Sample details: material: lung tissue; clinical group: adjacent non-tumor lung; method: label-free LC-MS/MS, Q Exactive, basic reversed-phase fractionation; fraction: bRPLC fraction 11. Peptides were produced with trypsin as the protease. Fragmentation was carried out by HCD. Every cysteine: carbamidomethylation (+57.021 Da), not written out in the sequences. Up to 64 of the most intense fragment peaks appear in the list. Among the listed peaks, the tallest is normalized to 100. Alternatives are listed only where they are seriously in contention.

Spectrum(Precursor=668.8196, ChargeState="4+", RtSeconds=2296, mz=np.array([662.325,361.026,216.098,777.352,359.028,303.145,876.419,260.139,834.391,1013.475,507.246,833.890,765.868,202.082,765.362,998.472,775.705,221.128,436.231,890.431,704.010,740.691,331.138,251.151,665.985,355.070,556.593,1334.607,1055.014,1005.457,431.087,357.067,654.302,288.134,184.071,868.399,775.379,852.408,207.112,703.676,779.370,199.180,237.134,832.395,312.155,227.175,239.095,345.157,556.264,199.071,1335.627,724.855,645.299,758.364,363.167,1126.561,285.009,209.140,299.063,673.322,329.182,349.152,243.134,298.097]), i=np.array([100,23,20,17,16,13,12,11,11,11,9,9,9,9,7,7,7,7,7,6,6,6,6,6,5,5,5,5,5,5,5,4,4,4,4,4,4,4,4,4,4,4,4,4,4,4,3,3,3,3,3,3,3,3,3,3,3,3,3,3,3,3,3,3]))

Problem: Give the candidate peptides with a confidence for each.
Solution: (+43.01)-GTFSQLSELHCDKLHVDPENFR - 0.99

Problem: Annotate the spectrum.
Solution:
- y3, 436.23
- y5, 662.33
- y6, 777.35
- y7, 876.42
- y8, 1013.48
- y8++, 507.25
- y9, 1126.56
- y12++, 765.36
- y13++, 833.89
- y13+++, 556.26
- y14++, 890.43
- y16++, 998.47
- y16+++, 665.99
- y17++, 1055.01
- y17+++, 703.68
- y19+++, 775.38
- b2, 202.08
- b3, 349.15
- y5-NH3, 645.30
- b2-H2O, 184.07
- b3-H2O, 331.14
- int(HV-CO), 209.14
- int(SQ), 216.10
- int(HV), 237.13
- int(EL), 243.13
- int(LH), 251.15
- int(HC), 298.10
- int(VDP), 312.16
- int(SQL), 329.18
- int(FSQ-H2O), 345.16
- int(FSQ), 363.17
- y17+++ iso1, 704.01
- y12++ iso1, 765.87
- y13++ iso1, 834.39

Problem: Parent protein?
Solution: Hemoglobin subunit delta (HBD, P02042), residues 84 to 105.

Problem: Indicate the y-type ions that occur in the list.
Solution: y3, y5, y6, y7, y8, y9, y12, y13, y14, y16, y17 and y19.